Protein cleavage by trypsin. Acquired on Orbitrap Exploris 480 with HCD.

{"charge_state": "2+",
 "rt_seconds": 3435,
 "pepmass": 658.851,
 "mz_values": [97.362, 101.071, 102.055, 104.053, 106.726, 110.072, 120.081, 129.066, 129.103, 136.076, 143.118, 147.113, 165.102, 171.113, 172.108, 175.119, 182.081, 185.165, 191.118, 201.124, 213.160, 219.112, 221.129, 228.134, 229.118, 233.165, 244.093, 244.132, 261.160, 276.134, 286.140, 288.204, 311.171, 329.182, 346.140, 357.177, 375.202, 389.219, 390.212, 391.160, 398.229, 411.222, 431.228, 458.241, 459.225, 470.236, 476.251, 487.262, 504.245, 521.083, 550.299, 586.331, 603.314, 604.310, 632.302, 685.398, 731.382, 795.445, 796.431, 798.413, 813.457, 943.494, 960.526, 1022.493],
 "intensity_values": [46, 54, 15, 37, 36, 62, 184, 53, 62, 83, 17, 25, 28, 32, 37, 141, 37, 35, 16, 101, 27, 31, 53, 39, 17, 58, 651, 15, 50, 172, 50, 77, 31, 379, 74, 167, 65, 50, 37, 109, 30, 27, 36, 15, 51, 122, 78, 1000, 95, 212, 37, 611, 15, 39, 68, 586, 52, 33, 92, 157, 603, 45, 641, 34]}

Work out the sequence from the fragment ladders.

The precursor appears at m/z 658.851 with charge 2+; its neutral mass is 1315.687 Da.

The y ions, taken from the C-terminus, build up from water plus a proton (19.018):
y1 175.119: +156.101 = R
y3 390.212: +215.093 = a gap consistent with N + T, or Q + S
y4 487.262: +97.050 = P
y5 586.331: +99.069 = V
y6 685.398: +99.067 = V
y7 813.457: +128.059 = Q
y8 960.526: +147.069 = F
MH+ - last y ion: 356.17 = unidentified residues

b ions in order from the N-terminus, measured from a proton (1.007):
b? 129.066: +128.059 = a gap consistent with Q, or A + G
b? 244.093: +115.027 = D
b? 357.177: +113.084 = L/I
b? 504.245: +147.068 = F
b? 632.302: +128.057 = Q

Together the steps give <128.059>DLFQVVP<215.093>R, with each open stretch written as its mass. Any L could be I.

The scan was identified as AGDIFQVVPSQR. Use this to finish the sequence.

128.059: AG, 128.059 by calculation
215.093: SQ, 215.091 by calculation
The peptide's calculated mass is 1315.688 Da.

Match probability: 0.99
Peaks accounted for:
| m/z | ion |
|---|---|
| 101.07 | a2 |
| 120.08 | immonium F |
| 129.07 | b2 |
| 175.12 | y1 |
| 201.12 | int DI-CO |
| 228.13 | int QV |
| 229.12 | int DI |
| 233.17 | int IF-CO |
| 244.09 | b3 |
| 261.16 | int IF |
| 276.13 | int FQ |
| 286.14 | int GDI |
| 329.18 | a4 |
| 357.18 | b4 |
| 375.20 | int FQV |
| 389.22 | int IFQ |
| 390.21 | y3 |
| 398.23 | y7-H2O++ |
| 470.24 | y4-NH3 |
| 476.25 | a5 |
| 487.26 | y4 |
| 504.25 | b5 |
| 586.33 | y5 |
| 604.31 | a6 |
| 632.30 | b6 |
| 685.40 | y6 |
| 795.45 | y7-H2O |
| 796.43 | y7-NH3 |
| 813.46 | y7 |
| 943.49 | y8-NH3 |
| 960.53 | y8 |